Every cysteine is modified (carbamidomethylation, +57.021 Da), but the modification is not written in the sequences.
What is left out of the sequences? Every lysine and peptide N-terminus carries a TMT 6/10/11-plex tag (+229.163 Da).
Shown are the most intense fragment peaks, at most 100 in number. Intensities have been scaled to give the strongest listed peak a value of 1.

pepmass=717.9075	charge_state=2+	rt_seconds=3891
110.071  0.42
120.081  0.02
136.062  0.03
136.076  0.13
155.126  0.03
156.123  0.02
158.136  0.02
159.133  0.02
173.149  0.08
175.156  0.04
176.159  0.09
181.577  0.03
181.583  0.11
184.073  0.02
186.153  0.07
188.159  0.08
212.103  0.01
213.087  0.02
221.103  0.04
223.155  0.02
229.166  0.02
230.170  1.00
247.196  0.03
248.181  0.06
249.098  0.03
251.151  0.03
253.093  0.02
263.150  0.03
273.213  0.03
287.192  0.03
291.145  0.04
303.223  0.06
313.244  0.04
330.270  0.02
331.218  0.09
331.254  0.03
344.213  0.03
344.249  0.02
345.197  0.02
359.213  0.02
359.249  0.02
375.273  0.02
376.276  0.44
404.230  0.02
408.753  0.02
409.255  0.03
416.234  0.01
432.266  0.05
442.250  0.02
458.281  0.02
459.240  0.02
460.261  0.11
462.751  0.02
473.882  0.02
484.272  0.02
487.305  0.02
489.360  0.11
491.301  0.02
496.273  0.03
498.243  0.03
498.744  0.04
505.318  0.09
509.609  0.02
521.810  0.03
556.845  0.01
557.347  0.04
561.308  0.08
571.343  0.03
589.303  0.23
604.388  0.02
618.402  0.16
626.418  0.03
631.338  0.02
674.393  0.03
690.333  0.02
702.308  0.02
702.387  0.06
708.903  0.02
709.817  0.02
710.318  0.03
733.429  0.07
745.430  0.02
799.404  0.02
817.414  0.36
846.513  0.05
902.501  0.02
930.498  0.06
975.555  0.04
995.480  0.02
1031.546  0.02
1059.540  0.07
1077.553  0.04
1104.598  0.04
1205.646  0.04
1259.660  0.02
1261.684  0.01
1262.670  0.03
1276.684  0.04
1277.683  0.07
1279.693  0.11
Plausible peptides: {"TEEIDLEK": "almost certain, 99%"}
PTMs: only the fixed ones
Molecular formula: C57[13C]8H109N11[15N]2O22
Precursor error: -1.0 ppm
Bonds covered: 7 of 7
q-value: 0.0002
Precursor neutral mass: 1433.800 Da
Order not shown by the fragments: none
Marked peaks: intact tag 230.170; y1 376.276; b5 817.414; b3 589.303; y3 618.402; b2 460.261; b1 331.218; y2 505.318; a3 561.308; y4 733.429; b7 1059.540; b4 702.387; b6 930.498; a1 303.223; a2 432.266; y5 846.513; y7 1104.598; y6 975.555; a4 674.393; y2-H2O 487.305; b5-H2O 799.404; p-H2O^2+ 708.903; a7 1031.546; a6 902.501; y1-NH3 359.249; b2-H2O 442.250

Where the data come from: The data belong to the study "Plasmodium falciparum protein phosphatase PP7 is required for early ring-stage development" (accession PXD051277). organism=Plasmodium falciparum 3D7. The study examines the role of the calcium-dependent phosphatase PP7 in asexual blood-stage Plasmodium falciparum using a rapamycin-inducible DiCre gene disruption line. Schizonts from vehicle (DMSO) and rapamycin-treated PP7-HA:loxP parasites (five replicates each) were pooled into one TMT10plex set for phosphoproteomics, so each run mixes both conditions. The digestion used trypsin. Fragment spectra were generated by HCD and measured on Orbitrap Eclipse.